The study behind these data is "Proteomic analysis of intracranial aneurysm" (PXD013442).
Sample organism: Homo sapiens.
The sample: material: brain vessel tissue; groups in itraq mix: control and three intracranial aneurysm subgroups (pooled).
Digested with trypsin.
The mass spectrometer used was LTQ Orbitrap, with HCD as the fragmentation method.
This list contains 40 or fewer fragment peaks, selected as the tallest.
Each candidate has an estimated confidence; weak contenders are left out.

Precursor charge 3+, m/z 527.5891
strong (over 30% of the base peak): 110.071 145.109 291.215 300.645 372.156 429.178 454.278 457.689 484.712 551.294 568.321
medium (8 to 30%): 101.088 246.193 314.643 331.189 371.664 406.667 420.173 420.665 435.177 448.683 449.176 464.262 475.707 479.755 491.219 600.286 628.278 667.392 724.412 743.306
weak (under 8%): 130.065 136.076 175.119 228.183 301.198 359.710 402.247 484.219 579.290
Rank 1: (itraq4)-WC(cam)HDNGVNYK(itraq4)
Certainty: confident, 99%
Chemical formula: C64[13C]6H101N19[15N]2O19S
Monoisotopic mass: 1579.7445 Da
Mass error: +0.6 ppm
Explained intensity: 71%
Bond coverage: 9 of 9
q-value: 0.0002
Protein's organism: Homo sapiens
Peaks accounted for:
ion	m/z
immonium H	110.07
immonium Y	136.08
whole tag	145.11
y1	291.22
b3++	314.64
b1	331.19
b4++	372.16
b5-H2O++	420.17
b5-NH3++	420.67
b5++	429.18
b6-H2O++	448.68
b6-NH3++	449.18
y2	454.28
b6++	457.69
b2	491.22
y3-NH3	551.29
y3	568.32
a3	600.29
b3	628.28
y4	667.39
y5	724.41
b4	743.31